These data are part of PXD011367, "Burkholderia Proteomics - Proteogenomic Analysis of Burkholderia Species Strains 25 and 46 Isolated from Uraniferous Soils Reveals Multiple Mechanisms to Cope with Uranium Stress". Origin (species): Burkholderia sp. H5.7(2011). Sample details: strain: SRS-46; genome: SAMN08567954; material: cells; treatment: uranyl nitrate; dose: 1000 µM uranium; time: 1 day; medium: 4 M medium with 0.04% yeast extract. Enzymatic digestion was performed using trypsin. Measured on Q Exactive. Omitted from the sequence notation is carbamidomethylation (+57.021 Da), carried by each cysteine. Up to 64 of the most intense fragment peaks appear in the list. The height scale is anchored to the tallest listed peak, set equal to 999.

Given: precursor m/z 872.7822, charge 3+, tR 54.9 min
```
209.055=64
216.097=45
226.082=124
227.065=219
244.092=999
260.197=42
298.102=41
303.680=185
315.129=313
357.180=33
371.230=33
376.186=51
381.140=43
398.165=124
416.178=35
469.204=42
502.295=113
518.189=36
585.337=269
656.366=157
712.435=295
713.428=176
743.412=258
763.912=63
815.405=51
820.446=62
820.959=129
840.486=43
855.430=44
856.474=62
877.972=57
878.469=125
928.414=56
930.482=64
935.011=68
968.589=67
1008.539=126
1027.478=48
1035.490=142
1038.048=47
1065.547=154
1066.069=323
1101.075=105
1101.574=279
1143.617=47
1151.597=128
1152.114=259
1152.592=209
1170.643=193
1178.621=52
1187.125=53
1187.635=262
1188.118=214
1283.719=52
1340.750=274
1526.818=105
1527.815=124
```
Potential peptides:
  DQATADFLDLWGLSDKQPLNQIK: almost certain, 99%
Modifications: none | Molecular formula: C117H182N30O38 | Mass error: +0.6 ppm | Observed mass: 2615.325 Da | Stretches of unproven order: D1-Q2, D6-L8, S14-D15, P18-L19, N20-Q21, I22-K23
Annotation:
```
209.055=64 = unknown
216.097=45 = a2
226.082=124 = b2-H2O
227.065=219 = b2-NH3
244.092=999 = b2
260.197=42 = y2
298.102=41 = b3-NH3
303.680=185 = unknown
315.129=313 = b3
357.180=33 = unknown
371.230=33 = y3-NH3
376.186=51 = internal-DFL
381.140=43 = unknown
398.165=124 = b4-H2O
416.178=35 = b4
469.204=42 = b5-H2O
502.295=113 = y4
518.189=36 = unknown
585.337=269 = unknown
656.366=157 = unknown
712.435=295 = y6
713.428=176 = unknown
743.412=258 = unknown
763.912=63 = y13²⁺
815.405=51 = unknown
820.446=62 = y14²⁺
820.959=129 = unknown
840.486=43 = y7
855.430=44 = unknown
856.474=62 = unknown
877.972=57 = y15²⁺
878.469=125 = unknown
928.414=56 = unknown
930.482=64 = unknown
935.011=68 = unknown
968.589=67 = y8
1008.539=126 = unknown
1027.478=48 = unknown
1035.490=142 = unknown
1038.048=47 = unknown
1065.547=154 = y18²⁺
1066.069=323 = unknown
1101.075=105 = y19²⁺
1101.574=279 = unknown
1143.617=47 = unknown
1151.597=128 = y20²⁺
1152.114=259 = unknown
1152.592=209 = unknown
1170.643=193 = y10
1178.621=52 = y21-NH3²⁺
1187.125=53 = y21²⁺
1187.635=262 = unknown
1188.118=214 = unknown
1283.719=52 = y11
1340.750=274 = y12
1526.818=105 = y13
1527.815=124 = y13 13C
```